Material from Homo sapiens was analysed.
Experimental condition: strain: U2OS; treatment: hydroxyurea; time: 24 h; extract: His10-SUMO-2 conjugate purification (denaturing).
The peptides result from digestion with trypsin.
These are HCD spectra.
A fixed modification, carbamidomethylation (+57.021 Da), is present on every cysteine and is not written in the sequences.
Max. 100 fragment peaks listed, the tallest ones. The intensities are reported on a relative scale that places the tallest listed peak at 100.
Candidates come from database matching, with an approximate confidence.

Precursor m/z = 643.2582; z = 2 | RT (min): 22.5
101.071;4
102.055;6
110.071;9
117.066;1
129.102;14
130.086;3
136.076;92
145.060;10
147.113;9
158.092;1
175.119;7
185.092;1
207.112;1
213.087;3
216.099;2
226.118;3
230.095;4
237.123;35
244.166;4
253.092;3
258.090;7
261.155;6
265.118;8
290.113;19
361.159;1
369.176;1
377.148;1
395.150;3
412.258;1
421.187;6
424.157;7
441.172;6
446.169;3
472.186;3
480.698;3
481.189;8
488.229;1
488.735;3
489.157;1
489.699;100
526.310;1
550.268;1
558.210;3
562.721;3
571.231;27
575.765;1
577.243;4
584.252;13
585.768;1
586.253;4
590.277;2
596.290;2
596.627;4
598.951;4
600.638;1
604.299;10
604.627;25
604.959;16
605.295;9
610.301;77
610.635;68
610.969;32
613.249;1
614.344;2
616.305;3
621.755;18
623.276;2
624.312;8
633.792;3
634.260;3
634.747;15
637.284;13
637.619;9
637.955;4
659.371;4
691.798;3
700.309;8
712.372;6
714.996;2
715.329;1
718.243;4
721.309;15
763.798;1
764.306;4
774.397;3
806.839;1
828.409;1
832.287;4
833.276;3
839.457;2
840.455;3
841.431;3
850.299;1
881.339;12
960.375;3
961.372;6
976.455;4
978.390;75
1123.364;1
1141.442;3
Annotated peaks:
Imm-H 110.071
a1 117.066
y1-H2O 129.102
y1-NH3 130.086
Imm-Y 136.076
b1 145.060
y1 147.113
internal PC-CO 230.095
internal PC 258.090
y2 261.155
b2-H2O 290.113
y5²⁺ 361.159
internal PCH 395.150
y3 421.187
y6²⁺ 441.172
y7-NH3²⁺ 481.189
y7²⁺ 489.699
internal YPCH 558.210
y8-NH3²⁺ 562.721
y8²⁺ 571.231
y4 584.252
precursor-NH3²⁺ 634.747
internal PCHYC 718.243
y5 721.309
internal PCHYCN 832.287
y6 881.339
y7-NH3 961.372
y7 978.390
Candidate: (+43.01)-TYPCHYCNK, probability 99%
Mods: carbamylation on the N-terminus
Precursor mass error: +0.2 ppm
Backbone bonds with an ion: 8 of 8
Neutral mass: 1284.502 Da